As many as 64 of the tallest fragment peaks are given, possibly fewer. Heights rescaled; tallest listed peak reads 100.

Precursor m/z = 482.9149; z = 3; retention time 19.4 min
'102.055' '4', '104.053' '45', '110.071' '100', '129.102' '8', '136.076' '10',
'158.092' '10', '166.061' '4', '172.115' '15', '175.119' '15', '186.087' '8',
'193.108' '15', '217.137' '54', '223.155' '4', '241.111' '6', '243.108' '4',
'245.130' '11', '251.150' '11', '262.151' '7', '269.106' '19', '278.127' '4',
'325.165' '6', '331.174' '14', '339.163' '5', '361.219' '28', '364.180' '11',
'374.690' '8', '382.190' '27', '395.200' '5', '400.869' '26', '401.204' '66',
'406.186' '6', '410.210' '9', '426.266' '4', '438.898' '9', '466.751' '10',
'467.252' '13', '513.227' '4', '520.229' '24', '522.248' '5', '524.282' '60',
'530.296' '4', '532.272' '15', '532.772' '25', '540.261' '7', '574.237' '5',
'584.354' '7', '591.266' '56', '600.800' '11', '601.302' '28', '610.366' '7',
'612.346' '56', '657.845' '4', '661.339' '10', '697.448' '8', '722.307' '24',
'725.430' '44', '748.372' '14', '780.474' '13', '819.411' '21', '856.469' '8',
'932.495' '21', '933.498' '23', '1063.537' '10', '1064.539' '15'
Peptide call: VRAVGELMANQCR
Est. probability: 0.99
Mods: none
Elemental formula: C58H103N21O18S2
Monoisotopic mass: 1445.7231 Da
Mass error: -0.2 ppm
Explained intensity: 27%
Cleavages seen: 7 of 12
Species: Akkermansia muciniphila
Stretches of unproven order: V1-E6
Assignments:
175.12 → y1 +R
278.13 → y2 +C
406.19 → y3 +Q
520.23 → y4 +N
591.27 → y5 +A
722.31 → y6 +M
612.35 → b6
725.43 → b7 +L
856.47 → b8 +M
158.09 → y1-NH3
574.24 → y5-NH3
584.35 → a6
102.06 → imm E
104.05 → imm M

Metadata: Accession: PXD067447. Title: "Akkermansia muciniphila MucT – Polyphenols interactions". Sample from Akkermansia muciniphila ATCC BAA-835. Sample details: strain: MucT (ATCC BAA-835); material: cells; medium: basal medium; treatment: vehicle control; time: 21 h. Enzymatic digestion was performed using trypsin. MS instrument: Orbitrap Exploris 480 | fragmentation: HCD.